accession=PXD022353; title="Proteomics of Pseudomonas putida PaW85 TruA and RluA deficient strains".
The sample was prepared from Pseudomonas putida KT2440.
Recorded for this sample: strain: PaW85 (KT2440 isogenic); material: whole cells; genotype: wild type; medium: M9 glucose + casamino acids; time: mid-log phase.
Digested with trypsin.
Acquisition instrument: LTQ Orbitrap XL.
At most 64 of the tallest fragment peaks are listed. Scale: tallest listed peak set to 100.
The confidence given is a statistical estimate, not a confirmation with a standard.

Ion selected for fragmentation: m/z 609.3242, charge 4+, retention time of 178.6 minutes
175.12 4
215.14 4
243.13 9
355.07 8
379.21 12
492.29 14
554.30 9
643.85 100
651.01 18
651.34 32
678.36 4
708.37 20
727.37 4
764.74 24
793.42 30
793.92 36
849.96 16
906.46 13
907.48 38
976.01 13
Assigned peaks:
175.12,y1 +R
379.21,y3 +GF
492.29,y4 +L
678.36,y6 +GE
643.85,y12 2+
708.37,y13 2+ +E
793.42,y15 2+ +GL
849.96,y16 2+ +I
976.01,y18 2+ +HD
651.01,y18 3+
764.74,y21 3+ +IEV
906.46,b9
907.48,b18 2+
215.14,internal IE-CO
243.13,internal IE
651.34,y18 3+ 13C
793.92,y15 2+ 13C
Sequences that fit:
1) AAIEVHDIGLEPVRNAAGELGFR | 99%
PTMs: none | Molecular formula: C107H172N32O33 | Calculated mass: 2433.2765 Da | Intensity explained: 95% | Bond coverage: 12 of 22 | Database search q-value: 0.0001 | Taxon: Pseudomonas putida | Order not shown by the fragments: I3-V5, H6-D7, P12-A17, G21-F22